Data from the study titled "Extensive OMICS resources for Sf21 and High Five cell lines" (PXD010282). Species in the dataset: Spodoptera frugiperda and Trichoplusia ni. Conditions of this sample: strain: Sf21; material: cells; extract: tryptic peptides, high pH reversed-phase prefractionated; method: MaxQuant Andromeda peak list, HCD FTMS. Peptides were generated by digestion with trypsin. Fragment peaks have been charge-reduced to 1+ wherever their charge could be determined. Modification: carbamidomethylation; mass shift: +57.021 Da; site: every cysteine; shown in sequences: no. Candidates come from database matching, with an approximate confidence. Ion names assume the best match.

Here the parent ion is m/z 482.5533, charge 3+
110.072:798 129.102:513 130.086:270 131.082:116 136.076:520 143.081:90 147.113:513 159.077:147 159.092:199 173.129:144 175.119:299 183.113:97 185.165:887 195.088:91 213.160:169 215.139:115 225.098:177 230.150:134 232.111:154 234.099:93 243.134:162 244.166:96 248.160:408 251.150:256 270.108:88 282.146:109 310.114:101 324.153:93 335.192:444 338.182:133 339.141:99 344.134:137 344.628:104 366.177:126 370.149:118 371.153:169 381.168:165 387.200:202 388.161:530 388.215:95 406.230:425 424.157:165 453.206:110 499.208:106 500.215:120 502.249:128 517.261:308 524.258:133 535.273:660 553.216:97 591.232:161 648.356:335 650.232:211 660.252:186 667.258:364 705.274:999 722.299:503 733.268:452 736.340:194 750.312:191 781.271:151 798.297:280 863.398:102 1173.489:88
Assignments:
147.113: y1 +K
248.160: y2 +T
335.192: y3 +S
406.230: y4 +A
535.273: y5 +E
648.356: y6 +L
381.168: b3 +GWH
553.216: b5 +GD
667.258: b6 +N
798.297: b7 +M
129.102: y1-H2O
130.086: y1-NH3
230.150: y2-H2O
159.092: y3-H2O²⁺
388.215: y4-H2O
517.261: y5-H2O
650.232: b6-NH3
781.271: b7-NH3
591.232: b11-NH3²⁺
310.114: int(HGD)
424.157: int(HGDN)
110.072: imm(H)
Ranked matches: {"GWHGDNMLEASTK": 0.99}
Modified residues: none | Calculated monoisotopic mass: 1444.6405 Da | Error: -1.7 ppm | Bonds covered: 9 of 12 | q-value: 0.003 | Observed mass: 1444.638 Da | Peptide ends: one end was not made by the enzyme | Order not fixed by the main ion series: G1-H3, G4-D5